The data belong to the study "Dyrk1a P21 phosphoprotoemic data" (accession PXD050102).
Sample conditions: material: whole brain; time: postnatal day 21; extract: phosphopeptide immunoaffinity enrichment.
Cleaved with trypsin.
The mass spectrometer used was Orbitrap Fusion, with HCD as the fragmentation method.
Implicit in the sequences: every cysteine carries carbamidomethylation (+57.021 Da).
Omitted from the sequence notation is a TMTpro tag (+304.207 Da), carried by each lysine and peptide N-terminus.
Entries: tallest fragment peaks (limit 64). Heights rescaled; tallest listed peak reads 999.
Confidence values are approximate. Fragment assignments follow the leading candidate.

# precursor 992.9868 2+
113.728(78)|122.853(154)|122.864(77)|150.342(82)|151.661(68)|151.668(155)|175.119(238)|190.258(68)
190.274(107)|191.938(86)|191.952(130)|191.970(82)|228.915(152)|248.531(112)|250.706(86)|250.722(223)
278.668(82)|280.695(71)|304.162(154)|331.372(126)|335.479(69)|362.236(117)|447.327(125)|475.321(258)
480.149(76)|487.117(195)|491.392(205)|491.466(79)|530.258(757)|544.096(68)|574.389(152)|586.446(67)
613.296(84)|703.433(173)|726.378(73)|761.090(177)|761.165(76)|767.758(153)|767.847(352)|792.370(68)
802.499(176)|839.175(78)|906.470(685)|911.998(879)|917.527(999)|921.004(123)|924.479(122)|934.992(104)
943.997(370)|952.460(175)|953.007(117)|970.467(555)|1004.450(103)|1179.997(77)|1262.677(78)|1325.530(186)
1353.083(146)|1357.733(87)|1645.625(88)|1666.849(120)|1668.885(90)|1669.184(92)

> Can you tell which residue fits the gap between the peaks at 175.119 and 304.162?
Subtraction gives 129.043, which matches the residue mass of glutamate (E) (129.043).

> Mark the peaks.
- y1, 175.119
- y2, 304.162
- y4, 530.258
- b1, 362.236
- b2, 475.321
- b3, 574.389
- b4, 703.433
- b5, 802.499
- b6, 917.527
- y5-H3PO4, 613.296
- y6-H3PO4, 726.378
- y8-H3PO4, 970.467
- y8-CH4SO, 1004.450
- b10-H3PO4, 1357.733
- a2, 447.327
- p-H3PO4++, 943.997

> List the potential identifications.
GIVEVDPM[+15.9949]LT[+79.9663]PEER (99%)

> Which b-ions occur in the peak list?
b1, b2, b3, b4, b5 and b6.

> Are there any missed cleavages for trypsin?
Zero.